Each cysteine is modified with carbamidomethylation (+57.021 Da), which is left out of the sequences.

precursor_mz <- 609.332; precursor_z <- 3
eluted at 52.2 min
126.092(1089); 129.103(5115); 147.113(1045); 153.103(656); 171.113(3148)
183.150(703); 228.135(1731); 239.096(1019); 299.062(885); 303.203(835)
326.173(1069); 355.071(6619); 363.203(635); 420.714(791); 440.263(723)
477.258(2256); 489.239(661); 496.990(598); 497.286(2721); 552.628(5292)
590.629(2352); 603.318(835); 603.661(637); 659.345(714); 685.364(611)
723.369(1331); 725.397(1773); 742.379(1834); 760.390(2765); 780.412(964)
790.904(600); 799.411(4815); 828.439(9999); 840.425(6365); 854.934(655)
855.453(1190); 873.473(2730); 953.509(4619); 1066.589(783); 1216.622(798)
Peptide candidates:
1) [Acetyl]-KPIDYTILDDIGHGVK, 99%
Modified residues: acetylation on the N-terminus
Monoisotopic mass: 1824.9622 Da
Matched intensity: 70%
Source protein: Abl interactor 2 (ABI2, Q9NYB9)
Residues: 139-154
Order taken from the database: P2-I3, D4-Y5
Peaks accounted for:
ion	m/z
y1-H2O	129.10
y1	147.11
b1	171.11
y3	303.20
int PID	326.17
y7++	363.20
y8++	420.71
y4	440.26
y9++	477.26
int PIDY	489.24
y5	497.29
y15+++	552.63
b5	659.35
y13++	723.37
y7	725.40
b6-H2O	742.38
b6	760.39
b14++	790.90
y15++	828.44
y8	840.43
b7	873.47
y9	953.51
y10	1066.59
b10	1216.62

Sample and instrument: Sample organism: Homo sapiens. Proteins were proteolysed with trypsin. Dissociation method: HCD.